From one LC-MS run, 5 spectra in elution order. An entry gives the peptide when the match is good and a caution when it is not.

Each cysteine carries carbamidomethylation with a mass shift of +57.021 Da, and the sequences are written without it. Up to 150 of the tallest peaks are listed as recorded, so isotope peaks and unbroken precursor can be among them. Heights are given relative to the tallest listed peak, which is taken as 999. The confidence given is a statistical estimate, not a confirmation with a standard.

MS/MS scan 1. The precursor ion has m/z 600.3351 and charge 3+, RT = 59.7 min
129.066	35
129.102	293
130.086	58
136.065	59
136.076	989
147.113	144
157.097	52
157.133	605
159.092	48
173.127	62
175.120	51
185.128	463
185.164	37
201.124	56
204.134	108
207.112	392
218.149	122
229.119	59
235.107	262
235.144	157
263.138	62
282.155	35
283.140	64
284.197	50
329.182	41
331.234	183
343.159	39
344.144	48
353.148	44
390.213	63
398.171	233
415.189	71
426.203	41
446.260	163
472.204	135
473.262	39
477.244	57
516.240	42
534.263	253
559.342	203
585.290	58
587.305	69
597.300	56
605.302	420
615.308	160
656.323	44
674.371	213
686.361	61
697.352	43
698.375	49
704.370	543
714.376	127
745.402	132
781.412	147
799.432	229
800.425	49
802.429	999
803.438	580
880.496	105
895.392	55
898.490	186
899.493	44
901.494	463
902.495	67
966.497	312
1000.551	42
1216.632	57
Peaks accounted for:
int(GA): 129.066
y1-H2O+: 129.102
y1-NH3+: 130.086
y1+: 147.113
int(VG): 157.097
a2+: 157.133
b2+: 185.128
y2-NH3+: 201.124
y2+: 218.149
int(DI): 229.119
b3+: 284.197
y3+: 331.234
int(VGAD): 343.159
int(DID): 344.144
int(NGKD): 415.189
y4+: 446.260
y5+: 559.342
y6+: 674.371
b7+: 698.375
y7+: 745.402
b8-H2O+: 781.412
b8+: 799.432
y8+: 802.429
y8+ iso1: 803.438
b9-H2O+: 880.496
b9+: 898.490
b9+ iso1: 899.493
y9+: 901.494
y9+ iso1: 902.495
y10+: 1000.551
y12+: 1216.632
Interpretation: ALVNGKDTVVGADIDLAK
Assignment confidence: 0.99
Mods: none; Molecular formula: C78H135N21O27; Protein: Transporter substrate-binding domain-containing protein (IGS65_004040, A0AAX1K640); Residues: 55-72; Order not fixed by the main ion series: A1-L2, N4-K6

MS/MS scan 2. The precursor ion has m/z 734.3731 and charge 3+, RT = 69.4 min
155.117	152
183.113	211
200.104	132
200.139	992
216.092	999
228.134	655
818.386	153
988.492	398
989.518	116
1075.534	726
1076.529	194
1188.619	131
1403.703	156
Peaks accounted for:
int(AQ): 200.104
a2+: 200.139
b2+: 228.134
y7+: 818.386
y9+: 988.492
y10+: 1075.534
y10+ iso1: 1076.529
y11+: 1188.619
y13+: 1403.703
Interpretation: NLAQEELNTLSGINEENKGK
Assignment confidence: 0.90
Mods: none; Molecular formula: C91H153N27O36; Order not fixed by the main ion series: N1-L2, A3-L7, N8-T9, G12-I13, N14-K20

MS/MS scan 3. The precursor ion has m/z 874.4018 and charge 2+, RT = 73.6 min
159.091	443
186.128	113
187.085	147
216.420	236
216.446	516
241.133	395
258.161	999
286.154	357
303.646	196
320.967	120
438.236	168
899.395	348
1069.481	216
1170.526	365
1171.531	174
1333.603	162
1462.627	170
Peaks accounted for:
Imm-W: 159.091
a2+: 258.161
b2+: 286.154
y3+: 438.236
y7+: 899.395
y9+: 1069.481
y10+: 1170.526
y10+ iso1: 1171.531
y11+: 1333.603
y12+: 1462.627
Interpretation: WVEYTGLSQDMYQK
Assignment confidence: 0.90
Mods: none; Molecular formula: C79H114N18O25S; Order not fixed by the main ion series: W1-V2, G6-L7, S8-M11, Y12-K14

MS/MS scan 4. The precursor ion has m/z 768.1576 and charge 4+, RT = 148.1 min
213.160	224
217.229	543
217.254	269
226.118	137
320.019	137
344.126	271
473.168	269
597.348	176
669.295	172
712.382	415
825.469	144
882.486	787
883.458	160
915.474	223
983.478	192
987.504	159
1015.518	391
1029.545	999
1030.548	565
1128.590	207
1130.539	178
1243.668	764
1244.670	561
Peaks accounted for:
int(PMD): 344.126
int(PMDE): 473.168
y4+: 597.348
y5+: 712.382
y6+: 825.469
y7+: 882.486
b9-H2O+: 883.458
b10+: 1015.518
y8+: 1029.545
y8+ iso1: 1030.548
b11+: 1128.590
y10+: 1243.668
y10+ iso1: 1244.670
Interpretation: LAMTGAIKDNLLPMDEITIFGLDFFKR
Assignment confidence: 0.90
Mods: none; Molecular formula: C141H225N33O39S2; Protein: Ribosome biogenesis GTPase A (ylqF, A0AAX1K581); Residues: 190-216; Order not fixed by the main ion series: L1-N10, L12-I17, T18-I19, F24-R27

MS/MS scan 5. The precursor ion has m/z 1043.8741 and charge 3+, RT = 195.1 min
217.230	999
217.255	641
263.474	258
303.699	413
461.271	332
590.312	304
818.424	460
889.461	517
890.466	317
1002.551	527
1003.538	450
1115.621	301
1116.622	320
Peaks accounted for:
y4+: 461.271
y5+: 590.312
y7+: 818.424
y8+: 889.461
y8+ iso1: 890.466
y9+: 1002.551
y10+: 1115.621
y10+ iso1: 1116.622
Interpretation: ESDFVDPIADIETINLELILADLESINK
Assignment confidence: 0.60

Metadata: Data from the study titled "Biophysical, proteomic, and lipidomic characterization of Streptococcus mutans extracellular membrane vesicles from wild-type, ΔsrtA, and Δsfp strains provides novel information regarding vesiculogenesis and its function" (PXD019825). organism=Streptococcus mutans serotype C. Recorded for this sample: material: cytoplasmic membrane; medium: Terleckyj defined medium; genotype: sfp deletion. Peptides were generated by digestion with trypsin. Tandem mass spectra were obtained on Q Exactive HF.